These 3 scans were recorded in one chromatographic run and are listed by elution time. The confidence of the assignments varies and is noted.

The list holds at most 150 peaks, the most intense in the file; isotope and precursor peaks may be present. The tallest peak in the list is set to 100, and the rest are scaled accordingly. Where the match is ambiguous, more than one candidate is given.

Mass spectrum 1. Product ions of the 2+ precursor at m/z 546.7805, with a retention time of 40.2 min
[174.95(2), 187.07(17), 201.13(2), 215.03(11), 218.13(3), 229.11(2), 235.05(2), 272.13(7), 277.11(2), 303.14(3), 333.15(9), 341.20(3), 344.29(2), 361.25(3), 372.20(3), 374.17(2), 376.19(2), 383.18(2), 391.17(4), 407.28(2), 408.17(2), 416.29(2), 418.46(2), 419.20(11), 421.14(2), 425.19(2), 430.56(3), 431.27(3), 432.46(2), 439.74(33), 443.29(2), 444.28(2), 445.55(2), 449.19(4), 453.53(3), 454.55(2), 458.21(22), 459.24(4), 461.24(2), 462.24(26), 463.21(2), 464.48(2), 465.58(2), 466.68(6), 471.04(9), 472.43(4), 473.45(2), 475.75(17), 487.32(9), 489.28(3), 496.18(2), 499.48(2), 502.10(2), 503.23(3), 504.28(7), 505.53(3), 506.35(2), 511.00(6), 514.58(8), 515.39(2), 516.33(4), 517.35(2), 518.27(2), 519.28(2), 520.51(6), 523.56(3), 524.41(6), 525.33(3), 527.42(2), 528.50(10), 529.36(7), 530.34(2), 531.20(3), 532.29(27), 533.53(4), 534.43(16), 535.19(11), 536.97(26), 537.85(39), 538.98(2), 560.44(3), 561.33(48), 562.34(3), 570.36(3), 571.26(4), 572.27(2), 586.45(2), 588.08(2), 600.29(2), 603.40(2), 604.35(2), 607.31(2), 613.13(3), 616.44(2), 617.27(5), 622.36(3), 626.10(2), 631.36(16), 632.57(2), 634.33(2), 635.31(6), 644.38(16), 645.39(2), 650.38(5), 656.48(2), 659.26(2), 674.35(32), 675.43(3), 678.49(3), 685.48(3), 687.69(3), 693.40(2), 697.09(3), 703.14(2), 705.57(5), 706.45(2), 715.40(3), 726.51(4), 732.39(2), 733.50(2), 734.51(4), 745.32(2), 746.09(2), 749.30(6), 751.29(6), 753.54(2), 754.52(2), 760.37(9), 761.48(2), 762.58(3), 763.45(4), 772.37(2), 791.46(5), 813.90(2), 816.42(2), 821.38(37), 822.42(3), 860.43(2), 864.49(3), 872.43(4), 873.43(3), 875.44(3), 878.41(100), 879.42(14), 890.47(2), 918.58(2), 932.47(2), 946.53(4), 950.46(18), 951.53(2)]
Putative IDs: {"AAEFIVEN[Deamidated]AK": "99%"}
Chemical formula: C49H77N11O17
Matched intensity: 35%
Species: Butyrivibrio fibrisolvens
Residues the ladder does not order: none
Ions assigned: 218.13 -> y2; 333.15 -> y3; 462.24 -> y4; 561.33 -> y5; 674.35 -> y6; 821.38 -> y7; 950.46 -> y8; 475.75 -> y8^2; 272.13 -> b3; 419.20 -> b4; 532.29 -> b5; 631.36 -> b6; 760.37 -> b7; 875.44 -> b8; 946.53 -> b9; 391.17 -> a4; 537.85 -> precursor-H2O^2; 463.21 -> y4 isotope; 562.34 -> y5 isotope; 675.43 -> y6 isotope; 761.48 -> b7 isotope; 822.42 -> y7 isotope; 951.53 -> y8 isotope

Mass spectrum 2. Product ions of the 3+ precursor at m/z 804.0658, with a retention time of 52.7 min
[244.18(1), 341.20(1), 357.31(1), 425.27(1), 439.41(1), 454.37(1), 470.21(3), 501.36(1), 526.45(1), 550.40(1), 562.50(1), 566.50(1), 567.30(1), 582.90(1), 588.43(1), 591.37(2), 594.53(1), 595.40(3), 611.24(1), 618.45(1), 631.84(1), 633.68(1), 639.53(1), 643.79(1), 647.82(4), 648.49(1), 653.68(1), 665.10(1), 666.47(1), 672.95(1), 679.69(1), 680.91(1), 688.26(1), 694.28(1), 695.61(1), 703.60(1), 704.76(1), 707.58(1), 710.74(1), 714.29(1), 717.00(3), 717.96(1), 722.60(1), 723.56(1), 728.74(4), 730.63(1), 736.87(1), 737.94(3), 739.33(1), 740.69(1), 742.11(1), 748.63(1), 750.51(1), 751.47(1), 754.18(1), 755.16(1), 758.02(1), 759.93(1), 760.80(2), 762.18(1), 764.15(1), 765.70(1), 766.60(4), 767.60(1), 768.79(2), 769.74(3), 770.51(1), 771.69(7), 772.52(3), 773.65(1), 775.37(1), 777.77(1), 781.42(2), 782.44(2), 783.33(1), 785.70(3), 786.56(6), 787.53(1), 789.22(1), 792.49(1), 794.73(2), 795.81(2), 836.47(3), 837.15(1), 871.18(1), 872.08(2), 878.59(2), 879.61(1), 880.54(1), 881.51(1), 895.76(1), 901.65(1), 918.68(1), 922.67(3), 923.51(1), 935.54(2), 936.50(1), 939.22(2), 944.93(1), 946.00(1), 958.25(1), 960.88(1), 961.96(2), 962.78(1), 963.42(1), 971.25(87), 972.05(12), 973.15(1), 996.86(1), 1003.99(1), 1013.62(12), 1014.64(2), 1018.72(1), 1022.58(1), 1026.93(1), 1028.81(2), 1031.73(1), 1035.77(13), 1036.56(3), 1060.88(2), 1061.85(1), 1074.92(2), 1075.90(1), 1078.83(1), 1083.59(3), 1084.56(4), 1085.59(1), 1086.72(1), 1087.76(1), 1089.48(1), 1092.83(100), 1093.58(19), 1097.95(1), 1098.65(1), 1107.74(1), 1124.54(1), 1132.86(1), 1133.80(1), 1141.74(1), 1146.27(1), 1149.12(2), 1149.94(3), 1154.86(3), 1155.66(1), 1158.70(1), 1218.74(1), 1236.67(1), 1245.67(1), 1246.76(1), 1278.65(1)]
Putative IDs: {"TGLKHDEGPDIGGPVGPYVQSER isolated at M+2": "55%"}
Ions assigned: no assignments

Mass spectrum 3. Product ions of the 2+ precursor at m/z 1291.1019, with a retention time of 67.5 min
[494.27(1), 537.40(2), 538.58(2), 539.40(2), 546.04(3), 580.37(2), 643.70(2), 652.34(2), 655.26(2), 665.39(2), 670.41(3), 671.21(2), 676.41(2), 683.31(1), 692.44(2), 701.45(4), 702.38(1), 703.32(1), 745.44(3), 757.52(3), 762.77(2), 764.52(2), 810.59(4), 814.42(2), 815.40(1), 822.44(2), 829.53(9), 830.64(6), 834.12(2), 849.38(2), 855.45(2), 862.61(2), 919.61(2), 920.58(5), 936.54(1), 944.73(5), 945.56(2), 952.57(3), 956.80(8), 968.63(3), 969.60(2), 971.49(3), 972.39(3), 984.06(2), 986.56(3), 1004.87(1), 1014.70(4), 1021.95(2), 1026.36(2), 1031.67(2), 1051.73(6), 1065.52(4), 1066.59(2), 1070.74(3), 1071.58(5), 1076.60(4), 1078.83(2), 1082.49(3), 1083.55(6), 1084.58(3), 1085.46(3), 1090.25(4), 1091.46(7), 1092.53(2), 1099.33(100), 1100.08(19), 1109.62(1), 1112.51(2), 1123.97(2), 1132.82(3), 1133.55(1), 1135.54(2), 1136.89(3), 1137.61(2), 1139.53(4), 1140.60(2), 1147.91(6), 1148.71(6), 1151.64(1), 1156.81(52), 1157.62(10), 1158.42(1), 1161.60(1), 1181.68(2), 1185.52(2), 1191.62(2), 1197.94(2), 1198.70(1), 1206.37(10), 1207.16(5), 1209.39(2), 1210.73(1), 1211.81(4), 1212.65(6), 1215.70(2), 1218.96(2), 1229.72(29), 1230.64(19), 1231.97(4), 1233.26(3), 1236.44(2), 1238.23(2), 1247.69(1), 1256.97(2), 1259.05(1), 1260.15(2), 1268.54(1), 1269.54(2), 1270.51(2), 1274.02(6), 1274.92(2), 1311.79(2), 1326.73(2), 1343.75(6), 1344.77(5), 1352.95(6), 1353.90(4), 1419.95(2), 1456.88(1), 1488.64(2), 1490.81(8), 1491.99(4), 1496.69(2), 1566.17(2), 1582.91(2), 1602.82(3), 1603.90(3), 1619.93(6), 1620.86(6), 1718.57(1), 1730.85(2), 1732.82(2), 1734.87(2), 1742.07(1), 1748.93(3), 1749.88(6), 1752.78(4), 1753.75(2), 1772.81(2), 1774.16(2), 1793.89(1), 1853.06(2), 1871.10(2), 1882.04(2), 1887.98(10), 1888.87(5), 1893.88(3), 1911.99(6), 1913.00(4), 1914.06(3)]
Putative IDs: {"GIVN[Deamidated]GIDYEEFNPSTDKYIDYK": "90%"}
Chemical formula: C117H169N25O41
Matched intensity: 46%
Species: Butyrivibrio fibrisolvens
Residues the ladder does not order: G1-I2, G5-D7, P13-D16, Y18-K22
Ions assigned: 701.45 -> y5; 829.53 -> y6; 1229.72 -> y10; 1343.75 -> y11; 1490.81 -> y12; 1748.93 -> y14; 1911.99 -> y15; 956.80 -> y15^2; 1099.33 -> y18^2; 1156.81 -> y19^2; 1206.37 -> y20^2; 670.41 -> b7; 1752.78 -> b16; 1212.65 -> y10-NH3; 1326.73 -> y11-NH3; 1602.82 -> y13-NH3; 1893.88 -> y15-H2O; 1734.87 -> b16-H2O; 702.38 -> y5 isotope; 830.64 -> y6 isotope; 1230.64 -> y10 isotope; 1344.77 -> y11 isotope; 1491.99 -> y12 isotope; 1603.90 -> y13-NH3 isotope; 1753.75 -> b16 isotope; 1913.00 -> y15 isotope

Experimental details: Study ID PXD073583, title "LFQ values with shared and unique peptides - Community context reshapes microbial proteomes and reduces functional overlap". Cell pellets sonicated, proteins separated by SDS-PAGE with in-gel digestion, or S-Trap plus basic pH reversed-phase fractionation for pairwise pellets; supernatants enriched with StrataClean beads then gel. C18 nanoLC, CID data-dependent MS/MS on LTQ Orbitrap, Velos Pro or Elite. The sample: medium: YCFA medium. Enzyme used for proteolysis: trypsin. Frag. method: CID. MS2 resolution: low (0.5 m/z tolerance).